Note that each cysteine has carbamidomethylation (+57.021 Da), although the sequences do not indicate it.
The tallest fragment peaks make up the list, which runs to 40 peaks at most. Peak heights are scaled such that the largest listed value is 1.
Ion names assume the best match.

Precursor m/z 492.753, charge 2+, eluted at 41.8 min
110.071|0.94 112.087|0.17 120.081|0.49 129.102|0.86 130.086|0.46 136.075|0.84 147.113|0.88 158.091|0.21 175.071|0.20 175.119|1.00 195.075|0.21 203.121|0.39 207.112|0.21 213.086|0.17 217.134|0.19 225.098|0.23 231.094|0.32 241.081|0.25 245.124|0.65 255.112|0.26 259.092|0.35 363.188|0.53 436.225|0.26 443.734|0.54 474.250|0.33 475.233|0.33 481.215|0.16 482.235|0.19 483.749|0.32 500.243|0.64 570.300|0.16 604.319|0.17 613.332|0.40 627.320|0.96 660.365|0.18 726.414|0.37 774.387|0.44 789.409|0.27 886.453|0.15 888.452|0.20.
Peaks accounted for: immonium H at 110.07, y1 at 147.11, y1-H2O at 129.10, y4 at 500.24, y3 at 363.19, y1-NH3 at 130.09, y5 at 613.33, y6 at 726.41, b2 at 259.09, precursor-H2O²⁺ at 483.75, b2-H2O at 241.08, y4-H2O at 482.24
Best hit: EELLHSEK, probability 0.99
Modified residues: none | Chemical formula: C42H69N11O16 | Bonds covered: 5 of 7 | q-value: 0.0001 | Protein match: Probable ATP-dependent RNA helicase DDX56 (Ddx56, Q9D0R4) | Protein positions: 452-459 | Precursor neutral mass: 983.491 Da

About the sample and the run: The sample was sourced from Mus musculus. Enzymatic digestion was performed using trypsin. Instrument = Orbitrap Exploris 480; fragmentation = HCD.